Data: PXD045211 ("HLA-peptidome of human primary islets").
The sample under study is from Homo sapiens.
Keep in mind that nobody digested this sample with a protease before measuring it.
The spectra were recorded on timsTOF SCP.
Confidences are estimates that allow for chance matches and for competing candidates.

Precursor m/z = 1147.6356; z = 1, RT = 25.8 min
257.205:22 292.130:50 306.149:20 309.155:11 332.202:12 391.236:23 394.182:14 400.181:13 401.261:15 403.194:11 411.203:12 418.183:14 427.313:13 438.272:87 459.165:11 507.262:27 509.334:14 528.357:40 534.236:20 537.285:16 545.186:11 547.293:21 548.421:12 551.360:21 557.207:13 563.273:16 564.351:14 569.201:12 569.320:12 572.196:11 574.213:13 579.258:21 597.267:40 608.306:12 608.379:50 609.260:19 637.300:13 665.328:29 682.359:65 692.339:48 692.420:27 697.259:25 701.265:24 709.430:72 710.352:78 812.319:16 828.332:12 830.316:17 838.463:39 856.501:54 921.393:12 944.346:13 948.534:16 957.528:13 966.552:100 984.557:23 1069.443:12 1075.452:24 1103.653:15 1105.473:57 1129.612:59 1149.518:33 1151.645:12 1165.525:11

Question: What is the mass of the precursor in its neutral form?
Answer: Neutral mass = 1 × (m/z − 1.00728) = 1146.628 Da.

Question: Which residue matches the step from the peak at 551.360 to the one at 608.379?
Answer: gap=57.019; residue=glycine (G); residue mass=57.021

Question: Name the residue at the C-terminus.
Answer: Tyrosine (Y)

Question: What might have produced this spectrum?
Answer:
  YQFTGIKKY (99%)

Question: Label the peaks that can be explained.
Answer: 966.552 b8, 438.272 y3, 710.352 b6, 709.430 y6, 682.359 a6, 1129.612 precursor-H2O, 856.501 y7, 608.379 y5, 292.130 b2, 692.339 b6-H2O, 597.267 b5, 838.463 b7, 984.557 y8, 579.258 b5-H2O, 551.360 y4, 306.149 int FTG, 948.534 b8-H2O, 411.203 a3